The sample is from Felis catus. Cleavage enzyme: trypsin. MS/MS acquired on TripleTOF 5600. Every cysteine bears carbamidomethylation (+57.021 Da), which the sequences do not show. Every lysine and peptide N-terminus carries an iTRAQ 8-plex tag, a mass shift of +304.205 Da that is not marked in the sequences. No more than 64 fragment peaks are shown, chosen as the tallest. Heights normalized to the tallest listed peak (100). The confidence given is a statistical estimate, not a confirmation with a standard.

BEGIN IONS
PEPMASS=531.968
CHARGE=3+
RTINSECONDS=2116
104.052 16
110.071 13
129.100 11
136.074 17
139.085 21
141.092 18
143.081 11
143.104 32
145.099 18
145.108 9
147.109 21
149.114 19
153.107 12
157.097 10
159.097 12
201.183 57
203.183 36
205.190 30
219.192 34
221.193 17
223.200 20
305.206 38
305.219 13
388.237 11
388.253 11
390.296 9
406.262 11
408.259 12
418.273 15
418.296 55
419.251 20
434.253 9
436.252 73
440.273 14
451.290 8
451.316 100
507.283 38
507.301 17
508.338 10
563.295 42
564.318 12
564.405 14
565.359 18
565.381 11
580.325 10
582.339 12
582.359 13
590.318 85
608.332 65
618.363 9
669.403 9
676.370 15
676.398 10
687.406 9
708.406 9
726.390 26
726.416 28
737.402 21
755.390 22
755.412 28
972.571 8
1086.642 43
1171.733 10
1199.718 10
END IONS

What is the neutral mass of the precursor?
Multiplying (m/z − 1.00728) by 3 gives a neutral mass of 1592.882 Da.

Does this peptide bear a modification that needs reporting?
No reportable modification.

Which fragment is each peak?
451.316 → y1 +K
582.359 → y2 +M
669.403 → y3 +S
726.416 → y4 +G
436.252 → b1 +M
507.283 → b2 +A
608.332 → b3 +T
755.412 → b4 +F
708.406 → y4-H2O
590.318 → b3-H2O
737.402 → b4-H2O
408.259 → a1
104.052 → imm M

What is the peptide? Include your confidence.
MATFLGSMK (prob. 0.99)